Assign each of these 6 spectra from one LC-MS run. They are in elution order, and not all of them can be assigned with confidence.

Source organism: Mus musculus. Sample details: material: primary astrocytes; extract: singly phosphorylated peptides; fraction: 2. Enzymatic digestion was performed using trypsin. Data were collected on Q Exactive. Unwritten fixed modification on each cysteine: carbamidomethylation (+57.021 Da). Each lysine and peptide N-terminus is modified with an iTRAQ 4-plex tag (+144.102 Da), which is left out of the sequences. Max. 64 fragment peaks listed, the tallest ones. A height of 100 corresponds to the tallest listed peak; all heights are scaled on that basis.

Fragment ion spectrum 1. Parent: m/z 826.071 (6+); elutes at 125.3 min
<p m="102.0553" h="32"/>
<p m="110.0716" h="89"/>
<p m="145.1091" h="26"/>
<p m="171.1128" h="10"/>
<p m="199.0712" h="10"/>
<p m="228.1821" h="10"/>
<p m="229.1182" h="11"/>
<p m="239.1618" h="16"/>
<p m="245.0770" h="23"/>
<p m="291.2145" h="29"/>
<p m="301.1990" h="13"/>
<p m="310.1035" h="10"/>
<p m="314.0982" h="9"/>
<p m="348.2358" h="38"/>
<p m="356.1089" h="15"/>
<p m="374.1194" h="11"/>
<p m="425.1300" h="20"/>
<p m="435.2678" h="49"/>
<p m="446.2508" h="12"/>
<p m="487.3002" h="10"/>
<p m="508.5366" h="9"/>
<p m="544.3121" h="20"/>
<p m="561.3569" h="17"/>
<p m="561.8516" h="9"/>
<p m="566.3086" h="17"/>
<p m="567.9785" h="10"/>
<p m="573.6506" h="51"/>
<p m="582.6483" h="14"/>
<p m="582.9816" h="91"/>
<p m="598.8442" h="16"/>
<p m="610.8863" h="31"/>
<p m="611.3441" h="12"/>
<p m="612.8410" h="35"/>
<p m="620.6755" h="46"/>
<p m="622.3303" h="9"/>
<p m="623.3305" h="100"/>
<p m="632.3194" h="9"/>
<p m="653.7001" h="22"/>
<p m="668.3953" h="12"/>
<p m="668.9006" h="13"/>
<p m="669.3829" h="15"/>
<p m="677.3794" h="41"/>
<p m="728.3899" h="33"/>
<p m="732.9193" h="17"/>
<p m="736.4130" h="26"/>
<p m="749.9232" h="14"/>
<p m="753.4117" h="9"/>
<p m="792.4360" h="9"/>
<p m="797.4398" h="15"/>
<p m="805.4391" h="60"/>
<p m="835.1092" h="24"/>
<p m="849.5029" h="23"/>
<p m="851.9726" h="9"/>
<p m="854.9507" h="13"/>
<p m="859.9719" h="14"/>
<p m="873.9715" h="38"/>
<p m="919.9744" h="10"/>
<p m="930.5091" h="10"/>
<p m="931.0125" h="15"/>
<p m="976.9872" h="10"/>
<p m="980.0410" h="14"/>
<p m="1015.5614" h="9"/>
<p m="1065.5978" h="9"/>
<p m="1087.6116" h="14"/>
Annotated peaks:
102.0553	imm. E
110.0716	imm. H
145.1091	whole tag
171.1128	internal VA
229.1182	internal VE
245.0770	internal ED
291.2145	y1
348.2358	y2
356.1089	internal EED-H2O
374.1194	internal EED
435.2678	y3
446.2508	b6++
487.3002	internal DVK
544.3121	b8++
566.3086	y4
582.9816	b14+++
610.8863	y9++
612.8410	b9++
620.6755	b15+++
623.3305	y5
653.7001	b16+++
668.3953	y10++
668.9006	y10++ M+1
669.3829	b10++
677.3794	b17+++
732.9193	y11++
736.4130	y6
753.4117	b19+++
797.4398	y12++
805.4391	b13++
849.5029	y7
854.9507	y13++
873.9715	b14++
930.5091	b15++
931.0125	b15++ M+1
976.9872	y15++
980.0410	b16++
1015.5614	b17++
1087.6116	b8
Putative IDs:
1. LKCGSGPVHISGQHLVAVEEDAES[Phospho]EDEDEEDVKLLGMSGK as its M+1 isotope | 0.99
From protein: Nucleophosmin (Npm1, Q61937)
Protein positions: 102-141

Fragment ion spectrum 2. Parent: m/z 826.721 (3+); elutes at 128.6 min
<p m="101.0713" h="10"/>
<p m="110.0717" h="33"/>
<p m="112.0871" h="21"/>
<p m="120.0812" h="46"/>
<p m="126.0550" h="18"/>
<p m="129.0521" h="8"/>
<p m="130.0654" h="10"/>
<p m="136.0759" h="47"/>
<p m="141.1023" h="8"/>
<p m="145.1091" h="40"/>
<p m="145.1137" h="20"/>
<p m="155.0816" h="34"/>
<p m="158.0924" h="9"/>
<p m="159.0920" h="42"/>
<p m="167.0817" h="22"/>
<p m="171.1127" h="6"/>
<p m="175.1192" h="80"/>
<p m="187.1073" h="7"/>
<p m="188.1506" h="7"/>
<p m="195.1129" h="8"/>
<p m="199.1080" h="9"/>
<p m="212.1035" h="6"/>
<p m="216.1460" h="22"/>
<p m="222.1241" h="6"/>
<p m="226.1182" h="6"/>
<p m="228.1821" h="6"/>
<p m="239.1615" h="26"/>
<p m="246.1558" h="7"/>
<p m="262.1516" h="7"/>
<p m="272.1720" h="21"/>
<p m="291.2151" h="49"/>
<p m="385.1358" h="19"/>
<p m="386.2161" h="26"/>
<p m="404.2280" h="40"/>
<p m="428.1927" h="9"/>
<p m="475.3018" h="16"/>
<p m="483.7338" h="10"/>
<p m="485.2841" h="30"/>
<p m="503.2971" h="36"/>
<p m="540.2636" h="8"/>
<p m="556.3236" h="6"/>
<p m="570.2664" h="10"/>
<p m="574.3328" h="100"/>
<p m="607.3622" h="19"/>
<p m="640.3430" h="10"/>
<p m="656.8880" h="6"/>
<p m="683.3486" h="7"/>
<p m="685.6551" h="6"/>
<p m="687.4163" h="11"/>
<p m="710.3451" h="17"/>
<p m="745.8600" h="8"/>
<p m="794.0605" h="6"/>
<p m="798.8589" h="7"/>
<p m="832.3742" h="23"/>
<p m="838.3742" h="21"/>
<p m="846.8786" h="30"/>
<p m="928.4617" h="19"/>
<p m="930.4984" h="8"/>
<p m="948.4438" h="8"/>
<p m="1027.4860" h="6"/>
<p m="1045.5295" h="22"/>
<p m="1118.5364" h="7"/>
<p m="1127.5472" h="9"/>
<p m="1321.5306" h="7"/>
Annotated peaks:
112.0871	imm. R-NH3
120.0812	imm. F
145.1091	whole tag
155.0816	internal PG
158.0924	y1-NH3
159.0920	imm. W
171.1127	internal VA
175.1192	y1
187.1073	internal SV
188.1506	a1
216.1460	b1
262.1516	y2
386.2161	b3-H2O
404.2280	b3
428.1927	internal PGWS
475.3018	a4
483.7338	y8-H3PO4++
485.2841	b4-H2O
503.2971	b4
540.2636	y4
556.3236	b5-H2O
570.2664	internal PSDNR
574.3328	b5
687.4163	b6
846.8786	y15-H3PO4++
Putative IDs:
1. ATSVALPGWSPSDNRSS[Phospho]FMSR as its M+1 isotope | 0.40
2. ATSVALPGWSPSDNRS[Phospho]SFMSR as its M+1 isotope | 0.40
3. ATSVALPGWS[Phospho]PSDNRSSFMSR as its M+1 isotope | 0.05
Same sequence; the site is what is uncertain.
From protein: Serine/threonine-protein kinase N2 (Pkn2, Q8BWW9)
Protein positions: 350-370

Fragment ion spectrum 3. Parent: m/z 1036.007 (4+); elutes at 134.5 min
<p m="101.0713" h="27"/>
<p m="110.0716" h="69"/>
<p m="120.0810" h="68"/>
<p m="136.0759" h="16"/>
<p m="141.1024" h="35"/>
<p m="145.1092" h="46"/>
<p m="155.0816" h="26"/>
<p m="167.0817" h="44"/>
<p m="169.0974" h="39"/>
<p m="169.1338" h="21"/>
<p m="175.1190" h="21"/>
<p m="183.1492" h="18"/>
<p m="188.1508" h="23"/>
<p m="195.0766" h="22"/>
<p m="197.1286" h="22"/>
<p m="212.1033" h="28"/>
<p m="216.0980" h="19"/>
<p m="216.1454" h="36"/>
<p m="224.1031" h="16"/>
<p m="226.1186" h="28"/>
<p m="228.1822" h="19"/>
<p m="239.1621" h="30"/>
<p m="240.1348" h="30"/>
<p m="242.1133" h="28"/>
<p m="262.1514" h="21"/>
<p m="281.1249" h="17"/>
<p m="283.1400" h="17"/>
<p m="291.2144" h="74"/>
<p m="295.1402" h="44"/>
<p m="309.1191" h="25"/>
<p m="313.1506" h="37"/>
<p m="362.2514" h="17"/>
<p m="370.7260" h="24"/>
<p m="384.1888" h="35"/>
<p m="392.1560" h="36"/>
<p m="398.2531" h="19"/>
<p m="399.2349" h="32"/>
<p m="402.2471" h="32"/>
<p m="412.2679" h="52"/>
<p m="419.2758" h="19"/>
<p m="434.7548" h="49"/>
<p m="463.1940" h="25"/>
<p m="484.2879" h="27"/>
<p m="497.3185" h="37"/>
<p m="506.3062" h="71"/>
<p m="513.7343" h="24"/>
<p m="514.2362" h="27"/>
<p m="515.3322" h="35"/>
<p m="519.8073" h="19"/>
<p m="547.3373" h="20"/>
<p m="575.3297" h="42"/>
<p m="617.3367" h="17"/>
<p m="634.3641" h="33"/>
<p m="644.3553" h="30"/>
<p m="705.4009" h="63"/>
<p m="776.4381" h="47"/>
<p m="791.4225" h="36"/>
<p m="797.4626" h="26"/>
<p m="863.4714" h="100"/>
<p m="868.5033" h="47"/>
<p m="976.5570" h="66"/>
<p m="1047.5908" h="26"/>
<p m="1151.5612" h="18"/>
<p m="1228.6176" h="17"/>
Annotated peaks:
101.0713	imm. Q
120.0810	imm. F
136.0759	imm. Y
145.1092	whole tag
188.1508	a1
216.0980	internal GTG
216.1454	b1
291.2144	y1
295.1402	internal QSP-H2O
313.1506	internal QSP
384.1888	internal PNTA
402.2471	y2-NH3
412.2679	b3
419.2758	y2
506.3062	y3
547.3373	a4
575.3297	b4
617.3367	y4-NH3
634.3641	y4
644.3553	b5-H3PO4
705.4009	y5
776.4381	y6
791.4225	b6-H3PO4
863.4714	y7
976.5570	y8
1047.5908	y9
Putative IDs:
1. APVYS[Phospho]FFTGEGTGKENEAQQSPSPNTALSAAQSQK as its M+1 isotope | 0.65
2. APVYSFFTGEGTGKENEAQQSPS[Phospho]PNTALSAAQSQK as its M+1 isotope | 0.10
3. APVYSFFTGEGTGKENEAQQS[Phospho]PSPNTALSAAQSQK as its M+1 isotope | 0.10
Same sequence; the site is what is uncertain.

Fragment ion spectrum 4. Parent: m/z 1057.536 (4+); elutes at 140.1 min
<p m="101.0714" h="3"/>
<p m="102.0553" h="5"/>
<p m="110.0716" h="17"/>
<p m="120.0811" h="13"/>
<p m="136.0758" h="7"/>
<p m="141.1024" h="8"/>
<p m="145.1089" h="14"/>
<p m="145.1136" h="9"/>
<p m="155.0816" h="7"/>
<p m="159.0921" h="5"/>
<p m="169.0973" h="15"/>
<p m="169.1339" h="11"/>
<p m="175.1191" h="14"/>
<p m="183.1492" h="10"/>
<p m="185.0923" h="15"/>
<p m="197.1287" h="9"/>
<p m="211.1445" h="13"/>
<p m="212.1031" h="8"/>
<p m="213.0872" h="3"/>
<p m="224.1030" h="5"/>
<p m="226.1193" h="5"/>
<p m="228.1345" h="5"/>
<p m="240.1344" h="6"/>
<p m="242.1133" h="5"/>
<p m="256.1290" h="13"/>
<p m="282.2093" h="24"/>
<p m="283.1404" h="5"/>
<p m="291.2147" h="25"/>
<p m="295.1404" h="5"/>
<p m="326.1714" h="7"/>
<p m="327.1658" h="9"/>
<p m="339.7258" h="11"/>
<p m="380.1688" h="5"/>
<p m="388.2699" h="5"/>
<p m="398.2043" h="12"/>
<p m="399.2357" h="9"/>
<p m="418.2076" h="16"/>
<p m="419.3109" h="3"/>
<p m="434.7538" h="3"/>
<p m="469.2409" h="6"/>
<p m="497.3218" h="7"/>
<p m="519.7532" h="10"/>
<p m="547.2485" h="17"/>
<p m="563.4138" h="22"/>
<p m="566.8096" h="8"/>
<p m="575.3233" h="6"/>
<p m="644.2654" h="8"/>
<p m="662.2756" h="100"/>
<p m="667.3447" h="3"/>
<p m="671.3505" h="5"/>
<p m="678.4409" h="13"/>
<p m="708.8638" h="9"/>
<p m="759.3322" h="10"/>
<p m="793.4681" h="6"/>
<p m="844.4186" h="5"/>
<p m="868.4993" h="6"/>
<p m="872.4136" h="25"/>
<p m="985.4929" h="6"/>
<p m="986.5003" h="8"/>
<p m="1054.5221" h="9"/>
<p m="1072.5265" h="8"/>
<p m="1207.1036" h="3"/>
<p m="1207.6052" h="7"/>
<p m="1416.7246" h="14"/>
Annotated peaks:
101.0714	imm. Q
102.0553	imm. E
141.1024	internal PA-CO
145.1089	whole tag
159.0921	imm. W
169.0973	internal PA
169.1339	internal PV-CO
183.1492	internal PL-CO
185.0923	internal SP
197.1287	internal PV
211.1445	internal PL
212.1031	internal NP
213.0872	internal DP
228.1345	internal GGI
282.2093	y2++
283.1404	internal NPA
291.2147	y1
326.1714	internal DPL
339.7258	y3++
418.2076	b3
547.2485	b4
563.4138	y2
566.8096	y7-NH3++
575.3233	y7++
644.2654	b5-H2O
662.2756	b5
667.3447	y9-H3PO4++
678.4409	y3
759.3322	b6
793.4681	y4
844.4186	a7
872.4136	b7
985.4929	b8
986.5003	b8 M+1
1054.5221	b9-H2O
1072.5265	b9
1207.1036	b20++
1207.6052	b20++ M+1
Putative IDs:
1. GSEEDPLLSPVETWKGGIDNPAITS[Phospho]DQEVDDKK as its M+1 isotope | 0.65
2. GSEEDPLLSPVETWKGGIDNPAIT[Phospho]SDQEVDDKK as its M+1 isotope | 0.10
3. GSEEDPLLSPVET[Phospho]WKGGIDNPAITSDQEVDDKK as its M+1 isotope | 0.05
Same sequence; the site is what is uncertain.
From protein: Rho GTPase-activating protein 5 (Arhgap5, P97393)
Protein positions: 1195-1227

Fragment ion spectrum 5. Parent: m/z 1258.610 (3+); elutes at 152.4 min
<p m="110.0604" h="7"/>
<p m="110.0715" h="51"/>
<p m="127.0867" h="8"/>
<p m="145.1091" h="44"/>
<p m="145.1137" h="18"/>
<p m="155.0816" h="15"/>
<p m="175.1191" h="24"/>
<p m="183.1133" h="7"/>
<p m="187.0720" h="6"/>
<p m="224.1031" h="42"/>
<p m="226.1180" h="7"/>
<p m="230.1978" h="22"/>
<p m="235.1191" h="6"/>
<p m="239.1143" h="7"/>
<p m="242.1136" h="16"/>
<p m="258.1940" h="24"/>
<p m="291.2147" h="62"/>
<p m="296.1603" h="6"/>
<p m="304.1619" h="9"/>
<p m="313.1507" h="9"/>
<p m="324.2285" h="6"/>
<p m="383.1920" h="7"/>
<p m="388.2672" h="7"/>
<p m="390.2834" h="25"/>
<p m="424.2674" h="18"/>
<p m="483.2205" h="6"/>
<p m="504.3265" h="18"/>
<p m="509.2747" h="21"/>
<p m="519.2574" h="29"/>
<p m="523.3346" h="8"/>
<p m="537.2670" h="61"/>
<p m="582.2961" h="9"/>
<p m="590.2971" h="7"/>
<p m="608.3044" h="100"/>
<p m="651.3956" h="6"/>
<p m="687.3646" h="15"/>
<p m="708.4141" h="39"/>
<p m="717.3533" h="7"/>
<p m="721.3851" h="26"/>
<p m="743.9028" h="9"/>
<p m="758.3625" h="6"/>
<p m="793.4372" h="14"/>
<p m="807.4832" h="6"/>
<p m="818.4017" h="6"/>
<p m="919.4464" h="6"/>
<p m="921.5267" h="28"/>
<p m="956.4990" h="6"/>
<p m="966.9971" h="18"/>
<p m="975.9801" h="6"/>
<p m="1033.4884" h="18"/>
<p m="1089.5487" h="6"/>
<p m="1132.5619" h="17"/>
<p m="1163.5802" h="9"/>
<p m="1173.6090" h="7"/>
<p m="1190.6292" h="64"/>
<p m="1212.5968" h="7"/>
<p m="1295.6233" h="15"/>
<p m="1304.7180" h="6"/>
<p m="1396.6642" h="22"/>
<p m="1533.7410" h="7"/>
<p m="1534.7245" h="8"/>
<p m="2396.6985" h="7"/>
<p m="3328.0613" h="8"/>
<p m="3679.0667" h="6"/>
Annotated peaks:
110.0715	imm. H
145.1091	whole tag
175.1191	y1
230.1978	a1
258.1940	b1
304.1619	y2
324.2285	internal PLL
424.2674	b3-H3PO4
523.3346	b4-H3PO4
582.2961	b10-H3PO4++
687.3646	b12-H3PO4++
717.3533	y6
743.9028	b13-H3PO4++
758.3625	y13-H2O++
793.4372	b14-H3PO4++
818.4017	y7
919.4464	y8
1033.4884	y9
1132.5619	y10
1163.5802	b10-H3PO4
1190.6292	b21-H3PO4++
1295.6233	y11
1396.6642	y12
1533.7410	y13
Putative IDs:
1. LPS[Phospho]VGEESTHPLLVAEEQVHTYVNTTGVQEER as its M+1 isotope | 0.90
From protein: Fibroblast growth factor receptor substrate 2 (Frs2, Q8C180)
Protein positions: 175-206

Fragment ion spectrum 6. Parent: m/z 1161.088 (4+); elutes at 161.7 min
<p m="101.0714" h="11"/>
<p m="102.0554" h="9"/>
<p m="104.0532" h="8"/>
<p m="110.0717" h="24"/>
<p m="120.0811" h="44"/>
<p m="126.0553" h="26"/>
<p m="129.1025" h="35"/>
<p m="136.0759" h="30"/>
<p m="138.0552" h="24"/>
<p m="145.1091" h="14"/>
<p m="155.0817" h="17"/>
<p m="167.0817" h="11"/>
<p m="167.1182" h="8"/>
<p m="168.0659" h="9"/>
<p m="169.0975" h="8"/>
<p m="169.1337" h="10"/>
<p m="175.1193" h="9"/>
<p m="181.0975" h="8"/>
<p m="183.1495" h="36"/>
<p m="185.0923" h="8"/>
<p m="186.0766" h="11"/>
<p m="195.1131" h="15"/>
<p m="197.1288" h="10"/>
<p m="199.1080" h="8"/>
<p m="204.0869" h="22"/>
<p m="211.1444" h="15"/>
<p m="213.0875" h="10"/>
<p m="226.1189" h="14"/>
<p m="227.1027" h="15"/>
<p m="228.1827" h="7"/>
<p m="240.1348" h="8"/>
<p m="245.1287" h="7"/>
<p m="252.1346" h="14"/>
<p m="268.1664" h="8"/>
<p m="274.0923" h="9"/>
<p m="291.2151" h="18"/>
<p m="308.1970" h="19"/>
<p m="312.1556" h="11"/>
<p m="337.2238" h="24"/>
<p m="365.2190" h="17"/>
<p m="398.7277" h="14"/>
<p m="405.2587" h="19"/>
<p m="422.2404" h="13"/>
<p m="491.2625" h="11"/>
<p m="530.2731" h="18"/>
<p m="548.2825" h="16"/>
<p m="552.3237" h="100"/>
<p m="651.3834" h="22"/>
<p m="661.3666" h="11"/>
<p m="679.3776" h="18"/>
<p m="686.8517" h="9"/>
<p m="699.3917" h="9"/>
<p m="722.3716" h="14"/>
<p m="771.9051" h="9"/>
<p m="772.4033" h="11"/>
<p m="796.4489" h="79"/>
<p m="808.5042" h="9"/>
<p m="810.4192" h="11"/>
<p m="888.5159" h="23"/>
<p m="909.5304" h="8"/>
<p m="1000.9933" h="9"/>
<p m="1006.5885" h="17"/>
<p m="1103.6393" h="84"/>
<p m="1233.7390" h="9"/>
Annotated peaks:
101.0714	imm. Q
102.0554	imm. E
104.0532	imm. M
120.0811	imm. F
145.1091	whole tag
155.0817	internal PG
167.1182	internal PP-CO
181.0975	internal PT-H2O
183.1495	internal IP-CO
195.1131	internal PP
199.1080	internal PT
211.1444	internal IP
227.1027	internal PE
245.1287	internal PF
252.1346	internal PGP
268.1664	internal IPG
291.2151	y1
308.1970	internal PPL
365.2190	internal IPGP
398.7277	y5++
405.2587	y2
422.2404	internal PGPLG
552.3237	y3
686.8517	b9++
699.3917	y4
722.3716	b10++
771.9051	b11++
772.4033	b11++ M+1
796.4489	y5
888.5159	b5
909.5304	y6
1000.9933	b16-H3PO4++
1006.5885	y7
1103.6393	y8
Putative IDs:
1. SQQQKPEEEAVSSSQS[Phospho]PTATEIPGPLGSGLM[Oxidation]PPLPFFNK as its M+2 isotope | 0.50
2. SQQQKPEEEAVSSS[Phospho]QSPTATEIPGPLGSGLM[Oxidation]PPLPFFNK as its M+2 isotope | 0.15
3. SQQQKPEEEAVSS[Phospho]SQSPTATEIPGPLGSGLM[Oxidation]PPLPFFNK as its M+2 isotope | 0.15
4. SQQQKPEEEAVS[Phospho]SSQSPTATEIPGPLGSGLM[Oxidation]PPLPFFNK as its M+2 isotope | 0.10
Same sequence; the site is what is uncertain.
From protein: Reticulon-1 (Rtn1, Q8K0T0)
Protein positions: 552-590